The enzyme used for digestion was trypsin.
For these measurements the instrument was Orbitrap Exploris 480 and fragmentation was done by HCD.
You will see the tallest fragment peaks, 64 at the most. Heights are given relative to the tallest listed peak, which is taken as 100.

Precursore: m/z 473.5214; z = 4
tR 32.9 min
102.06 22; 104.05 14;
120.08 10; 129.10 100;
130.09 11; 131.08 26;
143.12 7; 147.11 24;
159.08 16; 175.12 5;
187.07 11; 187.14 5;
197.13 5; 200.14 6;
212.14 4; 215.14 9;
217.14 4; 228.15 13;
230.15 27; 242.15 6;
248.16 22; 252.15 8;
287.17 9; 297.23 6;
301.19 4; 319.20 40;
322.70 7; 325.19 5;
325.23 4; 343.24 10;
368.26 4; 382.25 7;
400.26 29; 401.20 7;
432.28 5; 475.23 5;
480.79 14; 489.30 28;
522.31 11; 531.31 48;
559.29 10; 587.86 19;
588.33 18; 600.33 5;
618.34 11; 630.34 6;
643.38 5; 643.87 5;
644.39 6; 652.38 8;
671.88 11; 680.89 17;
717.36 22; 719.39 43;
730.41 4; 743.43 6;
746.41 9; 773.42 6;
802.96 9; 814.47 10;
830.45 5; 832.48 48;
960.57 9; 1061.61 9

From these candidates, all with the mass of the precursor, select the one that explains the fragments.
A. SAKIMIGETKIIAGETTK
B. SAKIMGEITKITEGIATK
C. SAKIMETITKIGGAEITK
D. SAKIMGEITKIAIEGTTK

Answer B: SAKIMGEITKITEGIATK. Match counts for b and y ions: 18 for A, 24 for B, 9 for C and 20 for D.

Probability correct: 0.99
Annotation:
129.10: y1-H2O
531.31: y10++
832.48: y8
719.39: y7
319.20: y3
400.26: b4
489.30: y5
230.15: y2-H2O
131.08: a2
147.11: y1
717.36: b7
102.06: imm(E)
248.16: y2
587.86: y11++
588.33: b6
680.89: y13++
159.08: b2
104.05: imm(M)
480.79: y9++
671.88: y13-H2O++
130.09: y1-NH3
187.07: internal GE
522.31: y10-H2O++
618.34: y6
814.47: y8-H2O
343.24: internal ITK
1061.61: y10
215.14: internal IT
960.57: y9
287.17: b3
802.96: y15++
746.41: y14++
652.38: y12++
382.25: b4-H2O
401.20: internal GEIT
242.15: internal GIA
200.14: internal AK
830.45: b8
643.87: y12-NH3++
432.28: y4
187.14: internal IT-CO
643.38: y12-H2O++
600.33: y6-H2O
197.13: internal IT-H2O
301.19: y3-H2O
730.41: b14++